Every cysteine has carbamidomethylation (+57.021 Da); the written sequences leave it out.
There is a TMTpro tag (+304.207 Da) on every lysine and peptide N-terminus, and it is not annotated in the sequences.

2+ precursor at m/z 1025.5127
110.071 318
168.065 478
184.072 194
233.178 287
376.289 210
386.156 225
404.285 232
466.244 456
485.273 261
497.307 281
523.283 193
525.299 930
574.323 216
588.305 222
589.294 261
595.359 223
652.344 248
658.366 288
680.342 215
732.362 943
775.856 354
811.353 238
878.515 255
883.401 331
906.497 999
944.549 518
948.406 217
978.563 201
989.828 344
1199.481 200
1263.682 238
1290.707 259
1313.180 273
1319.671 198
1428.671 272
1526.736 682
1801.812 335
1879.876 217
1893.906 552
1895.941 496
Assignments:
497.307 a2
525.299 b2
732.362 y5
906.497 b6
1428.671 y12
Proposed peptides:
1) GYPGVQAPEDLEWER (confidence 90%)
Mods: only the fixed ones
Monoisotopic mass: 2049.0128 Da
Precursor mass error: -1.0 ppm
Explained intensity: 25%
Cleavages seen: 4 of 14
Protein match: Secretogranin-1 (CHGB, P05060)
Order not shown by the fragments: G1-Y2, G4-Q6, A7-D10, L11-R15

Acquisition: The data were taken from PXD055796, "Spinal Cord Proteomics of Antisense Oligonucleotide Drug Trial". Species: Homo sapiens. Recorded for this sample: run type: fraction series; material: spinal cord tissue; extract: high-pH reversed-phase peptide fraction; fraction: 49. The peptides result from digestion with trypsin. Data were collected with HCD fragmentation on Orbitrap Astral.